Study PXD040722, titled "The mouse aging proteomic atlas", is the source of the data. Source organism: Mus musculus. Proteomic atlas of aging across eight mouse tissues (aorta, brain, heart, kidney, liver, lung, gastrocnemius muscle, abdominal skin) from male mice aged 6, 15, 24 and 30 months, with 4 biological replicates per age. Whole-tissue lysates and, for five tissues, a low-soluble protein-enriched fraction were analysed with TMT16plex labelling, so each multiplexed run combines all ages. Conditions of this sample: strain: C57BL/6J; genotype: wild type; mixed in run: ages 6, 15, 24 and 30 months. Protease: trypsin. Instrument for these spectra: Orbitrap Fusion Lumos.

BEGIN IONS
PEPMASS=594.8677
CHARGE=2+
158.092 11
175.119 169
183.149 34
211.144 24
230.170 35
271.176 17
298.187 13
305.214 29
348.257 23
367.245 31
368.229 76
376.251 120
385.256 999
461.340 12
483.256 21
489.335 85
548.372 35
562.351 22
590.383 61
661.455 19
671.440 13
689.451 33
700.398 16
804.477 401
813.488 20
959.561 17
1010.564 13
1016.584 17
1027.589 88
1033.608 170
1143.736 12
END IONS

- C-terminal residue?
  It is arginine (R).

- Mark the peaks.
  y1-NH3 158.092
y1 175.119
internal PI-CO 183.149
internal PI 211.144
y2-NH3 271.176
intact tag 305.214
a1 348.257
y3-H2O 367.245
y3-NH3 368.229
b1 376.251
y3 385.256
a2 461.340
y4-NH3 483.256
b2 489.335
b3 590.383
a4 661.455
b4-H2O 671.440
b4 689.451
y6 700.398
b5 804.477
y7 813.488

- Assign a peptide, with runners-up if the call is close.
  [TMTpro]-AITVDPIR (secure)

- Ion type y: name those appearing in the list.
  y1, y3, y6 and y7.

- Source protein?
  Nidogen-2 (Nid2, O88322), residues 1261 to 1268; number of other genes with the same peptide: 1.

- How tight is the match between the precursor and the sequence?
  The calculated m/z equals 594.8672; accordingly, the error equals +0.8 ppm.

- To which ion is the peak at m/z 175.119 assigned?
  The peak at m/z 175.119 is assigned to y1, which represents the last residue (R), charge 1+.